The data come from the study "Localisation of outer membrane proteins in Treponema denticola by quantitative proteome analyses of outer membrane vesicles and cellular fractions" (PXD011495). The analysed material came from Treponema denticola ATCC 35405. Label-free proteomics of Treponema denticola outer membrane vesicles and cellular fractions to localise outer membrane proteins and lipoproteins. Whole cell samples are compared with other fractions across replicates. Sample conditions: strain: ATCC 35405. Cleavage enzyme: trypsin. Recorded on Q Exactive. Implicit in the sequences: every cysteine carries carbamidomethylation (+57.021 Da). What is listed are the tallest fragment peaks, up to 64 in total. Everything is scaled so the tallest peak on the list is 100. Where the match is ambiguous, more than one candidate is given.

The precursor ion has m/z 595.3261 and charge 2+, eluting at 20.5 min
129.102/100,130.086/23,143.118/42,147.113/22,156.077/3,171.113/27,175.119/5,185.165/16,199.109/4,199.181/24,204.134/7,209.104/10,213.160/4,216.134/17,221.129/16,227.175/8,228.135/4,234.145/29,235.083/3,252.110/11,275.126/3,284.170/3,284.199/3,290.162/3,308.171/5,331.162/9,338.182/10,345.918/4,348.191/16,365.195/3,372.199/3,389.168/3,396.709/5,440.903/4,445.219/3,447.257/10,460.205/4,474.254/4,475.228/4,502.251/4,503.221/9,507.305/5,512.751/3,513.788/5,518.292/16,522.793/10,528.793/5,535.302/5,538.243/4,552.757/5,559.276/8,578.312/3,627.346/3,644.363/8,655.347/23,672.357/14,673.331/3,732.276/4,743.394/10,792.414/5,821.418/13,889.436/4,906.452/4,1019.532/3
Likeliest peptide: AVINHHAVNSK
Assignment confidence: 99%
Modified residues: none
Formula: C51H84N18O15
Theoretical neutral mass: 1188.6364 Da
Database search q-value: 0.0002
Protein: Phosphoribosylformylglycinamidine synthase subunit PurL (purL, Q73N76)
Precursor neutral mass: 1188.638 Da
Residues whose order the peaks leave open: A1-V2
Fragment annotation:
129.102/100 y1-H2O,130.086/23 y1-NH3,143.118/42 a2,147.113/22 y1,156.077/3 unassigned,171.113/27 b2,175.119/5 unassigned,185.165/16 internal VI-CO,199.109/4 unassigned,199.181/24 unassigned,204.134/7 unassigned,209.104/10 internal HA,213.160/4 internal VI,216.134/17 y2-H2O,221.129/16 unassigned,227.175/8 unassigned,228.135/4 internal IN,234.145/29 y2,235.083/3 unassigned,252.110/11 internal NH,275.126/3 internal HH,284.170/3 unassigned,284.199/3 b3,290.162/3 unassigned,308.171/5 internal HAV,331.162/9 y3-NH3,338.182/10 unassigned,345.918/4 unassigned,348.191/16 y3,365.195/3 internal INH,372.199/3 b7++,389.168/3 internal NHH,396.709/5 y7++,440.903/4 unassigned,445.219/3 y8-NH3++,447.257/10 y4,460.205/4 internal NHHA,474.254/4 unassigned,475.228/4 unassigned,502.251/4 internal INHH,503.221/9 unassigned,507.305/5 a5,512.751/3 unassigned,513.788/5 unassigned,518.292/16 y5,522.793/10 unassigned,528.793/5 unassigned,535.302/5 b5,538.243/4 unassigned,552.757/5 unassigned,559.276/8 unassigned,578.312/3 unassigned,627.346/3 unassigned,644.363/8 a6,655.347/23 y6,672.357/14 b6,673.331/3 unassigned,732.276/4 unassigned,743.394/10 b7,792.414/5 y7,821.418/13 unassigned,889.436/4 y8-NH3,906.452/4 y8,1019.532/3 y9